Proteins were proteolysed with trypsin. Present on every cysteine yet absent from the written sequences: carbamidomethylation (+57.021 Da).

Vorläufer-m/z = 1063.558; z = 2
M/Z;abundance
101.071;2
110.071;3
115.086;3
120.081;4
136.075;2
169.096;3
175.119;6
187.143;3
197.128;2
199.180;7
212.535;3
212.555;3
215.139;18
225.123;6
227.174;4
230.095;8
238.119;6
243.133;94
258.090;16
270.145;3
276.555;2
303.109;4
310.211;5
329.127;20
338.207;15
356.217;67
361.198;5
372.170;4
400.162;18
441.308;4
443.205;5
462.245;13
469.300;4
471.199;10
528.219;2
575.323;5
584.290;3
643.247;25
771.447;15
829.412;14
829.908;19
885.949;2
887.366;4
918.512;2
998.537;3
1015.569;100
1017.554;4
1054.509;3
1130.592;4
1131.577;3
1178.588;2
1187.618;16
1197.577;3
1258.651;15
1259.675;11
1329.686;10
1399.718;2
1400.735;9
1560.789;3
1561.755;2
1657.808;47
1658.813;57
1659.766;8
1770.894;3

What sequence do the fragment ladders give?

Precursor record: m/z 1063.558 | charge 2+ | neutral mass 2125.101 Da.

The y series is read from the C-terminus and starts from water plus a proton (19.018):
y1 175.119: +156.101 = R
y2 361.198: +186.079 = W
y3 462.245: +101.047 = T
y4 575.323: +113.078 = L/I
y6 771.447: +196.124 = possibly P + V
y7 918.512: +147.065 = F
y8 1015.569: +97.057 = P
y9 1130.592: +115.023 = D
y10 1187.618: +57.026 = G
y11 1258.651: +71.033 = A
y12 1329.686: +71.035 = A
y13 1400.735: +71.049 = A
y15 1657.808: +257.073 = possibly C(+57.02) + P
y16 1770.894: +113.086 = L/I
End of the y ladder to MH+: 355.21 = an open gap

b series, N-terminal residue first, counted from a proton (1.007):
b2 243.133: +242.126 = possibly E + L/I, or K + N
b3 356.217: +113.084 = L/I
b4 469.300: +113.083 = L/I

Combined: <gap 242.126>LL<gap 257.073>AAAGDPF<gap 196.124>LTWR. These steps give only the mass of each gap. Read L as L or I.

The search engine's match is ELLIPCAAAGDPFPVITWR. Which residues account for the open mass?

242.126: EL, 242.127 by calculation
257.073: PC[Carbamidomethyl], 257.083 by calculation
196.124: PV, 196.121 by calculation
Its calculated mass is 2125.103 Da, and the precursor gives 2125.101.

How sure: secure, 99%
Peak identities: y(8) 1015.569, b(2) 243.133, b(3) 356.217, y(15) 13C 1658.813, y(15) 1657.808, int PCA 329.127, y(15)²⁺ 13C 829.908, a(2) 215.139, int PCAA 400.162, y(10) 1187.618, int PC 258.090, b(3)-H2O 338.207, y(11) 1258.651, y(6) 771.447, y(15)²⁺ 829.412, y(3) 462.245, y(11) 13C 1259.675, int PCAAA 471.199, y(12) 1329.686, y(13) 1400.735, int PC-CO 230.095, int LL-CO 199.180, y(1) 175.119, b(2)-H2O 225.123, y(4) 575.323, y(2) 361.198, int PVI 310.211, imm F 120.081, b(4) 469.300, y(9) 1130.592, a(4) 441.308, int CAA 303.109, int LL 227.174, y(9) 13C 1131.577, y(8)-NH3 998.537, y(16) 1770.894, y(16)²⁺ 885.949, int PCAAAG 528.219, int PV 197.128, y(7) 918.512